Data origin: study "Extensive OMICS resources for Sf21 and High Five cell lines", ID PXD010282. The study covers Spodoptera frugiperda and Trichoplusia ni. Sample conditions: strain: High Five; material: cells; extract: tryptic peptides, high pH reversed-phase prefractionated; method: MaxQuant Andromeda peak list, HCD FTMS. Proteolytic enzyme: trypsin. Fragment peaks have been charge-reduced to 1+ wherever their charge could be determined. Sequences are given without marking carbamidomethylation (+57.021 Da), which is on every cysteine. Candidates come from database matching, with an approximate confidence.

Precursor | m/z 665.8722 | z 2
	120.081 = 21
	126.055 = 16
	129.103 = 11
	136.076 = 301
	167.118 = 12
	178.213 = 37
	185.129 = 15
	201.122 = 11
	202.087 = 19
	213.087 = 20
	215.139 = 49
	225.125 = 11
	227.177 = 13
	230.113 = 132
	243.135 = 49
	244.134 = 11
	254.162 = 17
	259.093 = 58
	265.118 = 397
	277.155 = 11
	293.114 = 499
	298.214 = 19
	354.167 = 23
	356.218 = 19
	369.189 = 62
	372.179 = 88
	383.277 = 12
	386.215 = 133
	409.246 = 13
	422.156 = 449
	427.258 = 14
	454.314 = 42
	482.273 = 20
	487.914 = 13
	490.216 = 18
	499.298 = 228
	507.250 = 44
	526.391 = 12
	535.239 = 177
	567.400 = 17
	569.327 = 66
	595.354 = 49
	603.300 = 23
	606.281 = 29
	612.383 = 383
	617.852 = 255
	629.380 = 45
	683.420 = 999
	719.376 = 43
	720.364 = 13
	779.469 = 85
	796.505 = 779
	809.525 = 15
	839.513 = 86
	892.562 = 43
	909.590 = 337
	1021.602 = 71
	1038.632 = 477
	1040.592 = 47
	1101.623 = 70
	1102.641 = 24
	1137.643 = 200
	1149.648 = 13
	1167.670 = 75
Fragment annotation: 230.113 -> y2 +PN, 386.215 -> y3 +R, 499.298 -> y4 +I, 612.383 -> y5 +L, 683.420 -> y6 +A, 796.505 -> y7 +L, 909.590 -> y8 +L, 1038.632 -> y9 +E, 1167.670 -> y10 +E, 293.114 -> b2 +YE, 422.156 -> b3 +E, 535.239 -> b4 +L, 1101.623 -> b9, 213.087 -> y2-NH3, 369.189 -> y3-NH3, 482.273 -> y4-NH3, 595.354 -> y5-NH3, 892.562 -> y8-NH3, 1021.602 -> y9-NH3, 265.118 -> a2, 185.129 -> internal LA, 215.139 -> internal EL-CO, 225.125 -> internal EL-H2O, 227.177 -> internal LL, 243.135 -> internal EL, 254.162 -> internal RP, 259.093 -> internal EE, 298.214 -> internal LLA, 354.167 -> internal EEL-H2O, 356.218 -> internal ELL, 372.179 -> internal EEL, 383.277 -> internal LIR, 427.258 -> internal ELLA, 454.314 -> internal ALIR, 136.076 -> Imm-Y
Ranked matches:
#1 YEELLALIRPN [99%]
Modifications: none
Elemental formula: C61H99N15O18
Theoretical neutral mass: 1329.7293 Da
Source protein: Acyl-coenzyme A oxidase (LOC113496636, A0A7E5VTP0)
Residues: 599-609
Species: Trichoplusia ni
Precursor neutral mass: 1329.730 Da
Peptide ends: one end was not made by the enzyme
Order not fixed by the main ion series: P10-N11